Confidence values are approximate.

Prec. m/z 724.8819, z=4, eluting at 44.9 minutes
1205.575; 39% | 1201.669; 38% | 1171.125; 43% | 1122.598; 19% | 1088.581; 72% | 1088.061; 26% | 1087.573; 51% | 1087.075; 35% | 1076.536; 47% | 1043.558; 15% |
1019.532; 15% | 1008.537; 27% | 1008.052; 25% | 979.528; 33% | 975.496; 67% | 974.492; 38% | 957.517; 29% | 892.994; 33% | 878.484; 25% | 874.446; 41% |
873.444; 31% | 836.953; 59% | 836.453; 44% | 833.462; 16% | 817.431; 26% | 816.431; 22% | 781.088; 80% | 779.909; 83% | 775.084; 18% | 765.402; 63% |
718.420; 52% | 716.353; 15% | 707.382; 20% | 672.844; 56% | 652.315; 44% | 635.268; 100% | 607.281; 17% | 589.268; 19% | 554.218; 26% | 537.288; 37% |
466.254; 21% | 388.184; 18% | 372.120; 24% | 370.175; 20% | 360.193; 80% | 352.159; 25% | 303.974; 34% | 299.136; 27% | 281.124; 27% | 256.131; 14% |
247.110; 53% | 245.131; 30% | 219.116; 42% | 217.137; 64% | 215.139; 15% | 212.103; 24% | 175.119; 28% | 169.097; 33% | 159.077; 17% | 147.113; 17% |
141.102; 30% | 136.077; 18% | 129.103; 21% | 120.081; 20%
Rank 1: ASASAPAPASATEILLTPAREEQPPQHR - firm
PTMs: none
Protein match: Integral membrane protein 2C (ITM2C, Q9NQX7)
Observed mass: 2895.498 Da
Order not fixed by the main ion series: A1-S2, A3-A5, P6-A7, L16-T17, P18-P24, P25-H27
Fragment ions: 175.119 y1 | 537.288 y4 | 672.844 y11^2 | 779.909 y13^2 | 836.453 y14^2 | 892.994 y15^2 | 957.517 y16^2 | 1008.052 y17^2 | 1043.558 y18^2 | 1087.075 y19^2 | 1122.598 y20^2 | 1171.125 y21^2 | 781.088 y21^3 | 159.077 b2 | 388.184 b5 | 873.444 y7-18 | 212.103 b3-18 | 299.136 b4-18 | 370.175 b5-18 | 256.131 SAP internal | 836.953 y14^2+i | 1087.573 y19^2+i

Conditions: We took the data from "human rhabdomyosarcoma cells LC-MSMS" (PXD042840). Origin (species): Homo sapiens. The study asks how the traditional medicine Pien Tze Huang (PZH) inhibits enterovirus A71 replication. Human rhabdomyosarcoma (RD) cells infected with EV-A71 were treated with PZH or PBS for 24 h, and whole-cell proteomes were compared by label-free quantitative proteomics. Sample details: strain: RD cell line; EV-A71 strain H; material: cells; medium: DMEM with 2% FBS; treatment: EV-A71 infection + Pien Tze Huang; dose: 20 µg/mL Pien Tze Huang; MOI 0.01; time: 24 h. Digest: trypsin. MS2 spectra: HCD, acquired on Q Exactive HF.